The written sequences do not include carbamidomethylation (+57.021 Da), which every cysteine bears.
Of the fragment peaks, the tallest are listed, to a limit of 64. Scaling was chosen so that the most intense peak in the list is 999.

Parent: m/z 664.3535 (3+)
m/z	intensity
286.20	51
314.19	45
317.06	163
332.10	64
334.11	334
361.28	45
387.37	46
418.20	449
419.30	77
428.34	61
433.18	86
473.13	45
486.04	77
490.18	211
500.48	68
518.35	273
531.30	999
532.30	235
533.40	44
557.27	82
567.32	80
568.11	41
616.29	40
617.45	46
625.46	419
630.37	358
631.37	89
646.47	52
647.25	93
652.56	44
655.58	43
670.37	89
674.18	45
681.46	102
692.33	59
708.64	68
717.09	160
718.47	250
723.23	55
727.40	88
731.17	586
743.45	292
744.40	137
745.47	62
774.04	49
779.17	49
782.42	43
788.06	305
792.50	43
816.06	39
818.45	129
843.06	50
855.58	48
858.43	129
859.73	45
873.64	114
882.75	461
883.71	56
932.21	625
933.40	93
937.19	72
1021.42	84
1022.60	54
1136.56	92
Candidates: {"KVEAELGKDYDLVIGGER": 0.99}
Calculated mass: 1990.0371 Da; Matched intensity: 58%; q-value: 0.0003; Protein: 1-pyrroline-5-carboxylate dehydrogenase (rocA, A0A7V9ZA40); Position in protein: 28-45; Protein's organism: Thermaerobacillus caldiproteolyticus; Stretches of unproven order: E3-A4, G16-R18
Identified fragments: 361.28: y3 | 418.20: y4 | 531.30: y5 | 630.37: y6 | 743.45: y7 | 858.43: y8 | 1021.42: y9 | 1136.56: y10 | 782.42: y14²⁺ | 882.75: y16²⁺ | 932.21: y17²⁺ | 557.27: b5 | 670.37: b6 | 727.40: b7 | 855.58: b8 | 567.32: b10²⁺ | 681.46: b12²⁺ | 731.17: b13²⁺ | 816.06: b15²⁺ | 286.20: y2-H2O | 873.64: y16-H2O²⁺ | 419.30: y4 M+1 | 532.30: y5 M+1 | 631.37: y6 M+1 | 744.40: y7 M+1 | 1022.60: y9 M+1

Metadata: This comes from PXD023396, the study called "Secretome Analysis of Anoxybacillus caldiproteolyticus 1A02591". The sample analysed here came from Thermaerobacillus caldiproteolyticus. The protease used was trypsin. Setup: LTQ Orbitrap Elite, CID. Fragments were measured at unit resolution, so match them within 0.5 m/z.